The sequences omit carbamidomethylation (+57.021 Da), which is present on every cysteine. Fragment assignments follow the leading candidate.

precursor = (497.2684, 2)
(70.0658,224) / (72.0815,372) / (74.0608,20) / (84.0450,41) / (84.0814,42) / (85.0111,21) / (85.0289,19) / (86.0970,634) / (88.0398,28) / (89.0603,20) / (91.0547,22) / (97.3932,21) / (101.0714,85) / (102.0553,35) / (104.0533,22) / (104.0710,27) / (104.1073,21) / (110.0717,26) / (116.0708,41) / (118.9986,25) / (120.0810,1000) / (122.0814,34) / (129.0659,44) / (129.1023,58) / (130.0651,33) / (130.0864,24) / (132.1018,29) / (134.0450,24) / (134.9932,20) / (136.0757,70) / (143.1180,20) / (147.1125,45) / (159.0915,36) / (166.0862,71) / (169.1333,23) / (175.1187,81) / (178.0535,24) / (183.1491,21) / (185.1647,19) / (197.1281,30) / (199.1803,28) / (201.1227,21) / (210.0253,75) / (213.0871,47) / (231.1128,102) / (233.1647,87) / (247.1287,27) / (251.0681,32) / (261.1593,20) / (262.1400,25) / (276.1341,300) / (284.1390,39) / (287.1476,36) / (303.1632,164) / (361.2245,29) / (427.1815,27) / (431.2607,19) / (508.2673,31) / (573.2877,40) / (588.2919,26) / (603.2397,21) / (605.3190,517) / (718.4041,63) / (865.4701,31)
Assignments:
- y1 +R, 175.1187
- y3 +WF, 508.2673
- y4 +P, 605.3190
- y4^2, 303.1632
- y5 +L, 718.4041
- y6 +F, 865.4701
- b2 +GA, 129.0659
- b3 +F, 276.1341
- y4-NH3, 588.2919
- a2, 101.0714
- internal FL-CO, 233.1647
- internal FL, 261.1593
- internal PW, 284.1390
- imm(P), 70.0658
- imm(L/I), 86.0970
- imm(F), 120.0810
- imm(W), 159.0915
Candidate peptides:
1. GAFLPWFR | 0.95
Modified residues: none
Theoretical neutral mass: 992.5232 Da
Intensity explained: 64%
Species: Porites lobata

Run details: The sample was sourced from Porites lobata. Recorded for this sample: material: coral fragment; extract: host S9 post-mitochondrial protein fraction, tryptic digest. Proteins were digested with trypsin. Instrument: Q Exactive; fragmentation: HCD.